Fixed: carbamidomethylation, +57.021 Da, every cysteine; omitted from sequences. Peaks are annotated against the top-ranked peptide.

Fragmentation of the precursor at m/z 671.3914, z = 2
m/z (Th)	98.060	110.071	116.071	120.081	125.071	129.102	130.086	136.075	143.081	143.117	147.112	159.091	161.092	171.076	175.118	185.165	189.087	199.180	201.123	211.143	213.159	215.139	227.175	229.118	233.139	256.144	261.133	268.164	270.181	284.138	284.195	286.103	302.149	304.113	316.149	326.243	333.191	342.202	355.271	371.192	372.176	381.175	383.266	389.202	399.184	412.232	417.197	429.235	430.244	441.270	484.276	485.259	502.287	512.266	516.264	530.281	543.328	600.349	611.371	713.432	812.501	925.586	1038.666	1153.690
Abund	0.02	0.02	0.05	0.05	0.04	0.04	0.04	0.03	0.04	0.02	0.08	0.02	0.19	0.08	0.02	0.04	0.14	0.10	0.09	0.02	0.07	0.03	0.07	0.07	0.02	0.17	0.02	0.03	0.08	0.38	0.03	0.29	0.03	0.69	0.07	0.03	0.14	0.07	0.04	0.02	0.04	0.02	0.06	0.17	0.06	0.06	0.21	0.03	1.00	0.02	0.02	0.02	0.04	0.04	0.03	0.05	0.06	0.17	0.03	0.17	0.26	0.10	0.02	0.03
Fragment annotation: 147.112 -> y1+, 333.191 -> y2+, 430.244 -> y3+, 543.328 -> y4+, 600.349 -> y5+, 713.432 -> y6+, 812.501 -> y7+, 925.586 -> y8+, 1038.666 -> y9+, 1153.690 -> y10+, 189.087 -> b2+, 304.113 -> b3+, 417.197 -> b4+, 530.281 -> b5+, 129.102 -> y1-H2O+, 130.086 -> y1-NH3+, 412.232 -> y3-H2O+, 171.076 -> b2-H2O+, 286.103 -> b3-H2O+, 399.184 -> b4-H2O+, 512.266 -> b5-H2O+, 161.092 -> a2+, 389.202 -> a4+, 502.287 -> a5+, 185.165 -> int(IV-CO), 199.180 -> int(LI-CO), 201.123 -> int(DL-CO), 211.143 -> int(LP), 213.159 -> int(IV), 227.175 -> int(LI), 229.118 -> int(DL), 256.144 -> int(PW-CO), 268.164 -> int(GLP), 270.181 -> int(VLG), 284.138 -> int(PW), 284.195 -> int(LGL), 316.149 -> int(SDL), 326.243 -> int(LIV), 342.202 -> int(DLI), 383.266 -> int(IVLG), 429.235 -> int(SDLI), 441.270 -> int(DLIV), 159.091 -> immonium W
Call: TSDLIVLGLPWK
Confidence: 99%
Could also be: n/a
Mods: none; Chemical formula: C64H104N14O17; Calculated monoisotopic mass: 1340.7704 Da; Species: Homo sapiens; Observed mass: 1340.768 Da

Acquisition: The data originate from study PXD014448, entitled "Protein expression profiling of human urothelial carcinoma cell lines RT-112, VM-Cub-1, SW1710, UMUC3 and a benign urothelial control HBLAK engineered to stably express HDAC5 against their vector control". The specimen is from Homo sapiens. Experimental condition: strain: UM-UC-3; material: cultured cells; genotype: empty vector control; health: urothelial carcinoma; medium: DMEM GlutaMAX with 10% fetal calf serum. Digestion: trypsin. MS2 spectra: HCD, acquired on Q Exactive.